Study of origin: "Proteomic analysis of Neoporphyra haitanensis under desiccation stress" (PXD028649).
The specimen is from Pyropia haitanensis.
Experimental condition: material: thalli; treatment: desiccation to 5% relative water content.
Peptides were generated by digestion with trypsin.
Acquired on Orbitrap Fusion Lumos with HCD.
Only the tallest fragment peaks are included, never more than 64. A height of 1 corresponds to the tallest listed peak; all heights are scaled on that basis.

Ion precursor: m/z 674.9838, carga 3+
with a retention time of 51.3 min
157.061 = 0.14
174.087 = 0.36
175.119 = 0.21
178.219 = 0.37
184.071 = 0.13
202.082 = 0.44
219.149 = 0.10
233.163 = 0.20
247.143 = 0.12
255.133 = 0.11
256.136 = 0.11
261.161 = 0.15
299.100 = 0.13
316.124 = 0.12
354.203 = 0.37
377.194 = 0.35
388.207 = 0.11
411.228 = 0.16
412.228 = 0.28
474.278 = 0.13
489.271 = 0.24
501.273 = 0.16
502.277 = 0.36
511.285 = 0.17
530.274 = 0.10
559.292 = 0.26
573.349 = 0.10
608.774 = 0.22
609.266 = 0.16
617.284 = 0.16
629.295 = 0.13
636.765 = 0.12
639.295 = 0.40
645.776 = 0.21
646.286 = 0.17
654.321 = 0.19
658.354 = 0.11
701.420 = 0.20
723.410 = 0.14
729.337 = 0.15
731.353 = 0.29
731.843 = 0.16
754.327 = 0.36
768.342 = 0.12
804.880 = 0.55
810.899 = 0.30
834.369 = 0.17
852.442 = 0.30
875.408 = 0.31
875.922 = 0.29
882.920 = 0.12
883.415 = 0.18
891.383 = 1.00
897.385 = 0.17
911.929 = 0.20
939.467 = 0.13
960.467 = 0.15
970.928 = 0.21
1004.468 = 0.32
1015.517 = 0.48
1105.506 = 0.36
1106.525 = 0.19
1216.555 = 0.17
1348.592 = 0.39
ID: NSGGVFLDQTIHDFDMAR
ID confidence: 0.99
Monoisotopic mass: 2021.9265 Da
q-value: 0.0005
Residues the ladder does not order: N1-S2, F14-D15, M16-A17
Ion assignments:
a2 174.09
y1 175.12
b2-H2O 184.07
b2 202.08
internal-VF-CO 219.15
internal-FL-CO 233.16
internal-VF 247.14
internal-FL 261.16
b4-NH3 299.10
b4 316.12
y3 377.19
y10-NH3^2 608.77
y10^2 617.28
y5 639.30
y12^2 731.35
y6 754.33
y13^2 804.88
y15^2 882.92
y15^2 13C 883.42
y7 891.38
y8 1004.47
y9 1105.51
y10-NH3 1216.56
y11 1348.59